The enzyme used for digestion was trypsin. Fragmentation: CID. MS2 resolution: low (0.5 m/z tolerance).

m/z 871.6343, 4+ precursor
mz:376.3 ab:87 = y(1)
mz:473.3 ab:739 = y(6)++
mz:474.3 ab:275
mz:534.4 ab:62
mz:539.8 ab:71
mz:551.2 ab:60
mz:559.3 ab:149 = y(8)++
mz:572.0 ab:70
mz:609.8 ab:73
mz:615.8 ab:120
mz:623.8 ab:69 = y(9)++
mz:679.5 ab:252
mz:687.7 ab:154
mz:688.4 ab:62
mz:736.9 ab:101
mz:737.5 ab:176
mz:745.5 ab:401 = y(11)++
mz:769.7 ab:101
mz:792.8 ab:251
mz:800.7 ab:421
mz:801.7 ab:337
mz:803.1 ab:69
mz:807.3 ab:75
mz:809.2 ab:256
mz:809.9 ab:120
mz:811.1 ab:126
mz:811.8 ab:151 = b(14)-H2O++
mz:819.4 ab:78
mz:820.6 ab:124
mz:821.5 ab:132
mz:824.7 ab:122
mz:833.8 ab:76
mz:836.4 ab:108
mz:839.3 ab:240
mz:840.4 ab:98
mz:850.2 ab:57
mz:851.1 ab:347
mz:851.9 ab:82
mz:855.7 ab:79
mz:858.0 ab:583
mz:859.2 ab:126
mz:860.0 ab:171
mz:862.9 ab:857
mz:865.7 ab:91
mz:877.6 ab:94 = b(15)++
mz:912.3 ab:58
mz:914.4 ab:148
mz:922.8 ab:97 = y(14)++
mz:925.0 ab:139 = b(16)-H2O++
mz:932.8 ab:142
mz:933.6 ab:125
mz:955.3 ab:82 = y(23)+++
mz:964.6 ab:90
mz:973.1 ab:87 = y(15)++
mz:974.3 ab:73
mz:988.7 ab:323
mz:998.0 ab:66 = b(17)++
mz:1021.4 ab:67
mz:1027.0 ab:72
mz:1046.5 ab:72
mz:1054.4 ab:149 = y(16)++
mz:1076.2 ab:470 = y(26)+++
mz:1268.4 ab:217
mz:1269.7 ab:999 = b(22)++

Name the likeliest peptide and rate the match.
  QEFDTMEDHAGDYTLLQDQEGDM[+15.9949]DHGLK[+229.1629] (fairly confident)
  QEFDTMEDHAGDYTLLQDQEGDMDH[+15.9949]GLK[+229.1629] (doubtful)